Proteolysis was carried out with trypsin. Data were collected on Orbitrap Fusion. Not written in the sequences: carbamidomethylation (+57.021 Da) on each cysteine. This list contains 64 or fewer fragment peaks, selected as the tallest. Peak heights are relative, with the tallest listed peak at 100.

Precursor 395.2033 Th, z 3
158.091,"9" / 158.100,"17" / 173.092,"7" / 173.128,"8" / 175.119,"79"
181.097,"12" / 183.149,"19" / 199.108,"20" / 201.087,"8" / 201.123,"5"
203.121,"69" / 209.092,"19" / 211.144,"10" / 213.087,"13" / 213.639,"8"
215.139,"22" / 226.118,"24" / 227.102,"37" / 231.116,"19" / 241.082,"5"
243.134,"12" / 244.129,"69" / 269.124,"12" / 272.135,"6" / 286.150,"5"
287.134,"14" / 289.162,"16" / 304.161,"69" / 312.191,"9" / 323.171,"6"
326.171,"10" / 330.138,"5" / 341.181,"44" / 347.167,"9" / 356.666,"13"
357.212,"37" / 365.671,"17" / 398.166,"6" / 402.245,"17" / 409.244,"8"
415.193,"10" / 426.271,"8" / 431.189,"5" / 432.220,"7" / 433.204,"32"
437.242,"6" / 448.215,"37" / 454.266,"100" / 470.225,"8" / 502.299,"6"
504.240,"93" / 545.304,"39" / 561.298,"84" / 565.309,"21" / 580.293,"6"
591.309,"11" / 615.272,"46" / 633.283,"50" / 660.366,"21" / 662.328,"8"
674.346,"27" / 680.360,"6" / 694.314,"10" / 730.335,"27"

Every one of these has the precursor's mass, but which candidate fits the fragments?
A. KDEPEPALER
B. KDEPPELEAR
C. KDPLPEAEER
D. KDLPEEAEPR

C
b and y ions that find a matching peak: 4 for A, 3 for B, 11 for C and 6 for D.

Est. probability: 0.99
Assignments: y1-NH3 = 158.091, int(EA-CO) = 173.092, y1 = 175.119, int(PL-CO) = 183.149, int(EA) = 201.087, int(PL) = 211.144, int(DP) = 213.087, b2-H2O = 226.118, b2-NH3 = 227.102, b2 = 244.129, y2-H2O = 286.150, y2-NH3 = 287.134, y2 = 304.161, b3-H2O = 323.171, int(DPL) = 326.171, b3 = 341.181, y6-H2O²⁺ = 356.666, y6²⁺ = 365.671, y3-H2O = 415.193, a4 = 426.271, y3 = 433.204, b4-NH3 = 437.242, b4 = 454.266, y4 = 504.240, y5-H2O = 615.272, y5 = 633.283, b6 = 680.360, y6 = 730.335